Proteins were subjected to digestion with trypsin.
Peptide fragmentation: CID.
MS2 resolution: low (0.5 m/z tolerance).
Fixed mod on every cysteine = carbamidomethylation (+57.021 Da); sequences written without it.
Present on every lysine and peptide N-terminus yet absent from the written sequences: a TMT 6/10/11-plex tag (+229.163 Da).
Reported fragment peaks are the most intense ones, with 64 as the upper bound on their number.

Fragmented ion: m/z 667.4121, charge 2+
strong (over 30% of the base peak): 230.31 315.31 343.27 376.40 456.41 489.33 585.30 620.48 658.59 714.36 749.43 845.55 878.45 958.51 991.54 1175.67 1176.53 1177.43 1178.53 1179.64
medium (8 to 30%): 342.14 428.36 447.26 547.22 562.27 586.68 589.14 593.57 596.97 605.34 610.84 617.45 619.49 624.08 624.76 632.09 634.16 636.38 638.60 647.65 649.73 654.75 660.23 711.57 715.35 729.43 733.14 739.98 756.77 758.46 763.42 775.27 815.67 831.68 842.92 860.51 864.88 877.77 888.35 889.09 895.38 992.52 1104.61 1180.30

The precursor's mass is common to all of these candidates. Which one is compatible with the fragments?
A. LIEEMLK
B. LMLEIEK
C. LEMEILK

Candidate A.

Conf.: 99%
Interpreted peaks:
ion	m/z
a1	315.31
b1	343.27
y1	376.40
a2	428.36
b2	456.41
y2	489.33
b3	585.30
y3	620.48
precursor-H2O²⁺	658.59
b4	714.36
b4 isotope	715.35
y4	749.43
b5	845.55
y5	878.45
b6	958.51
y6	991.54
y6 isotope	992.52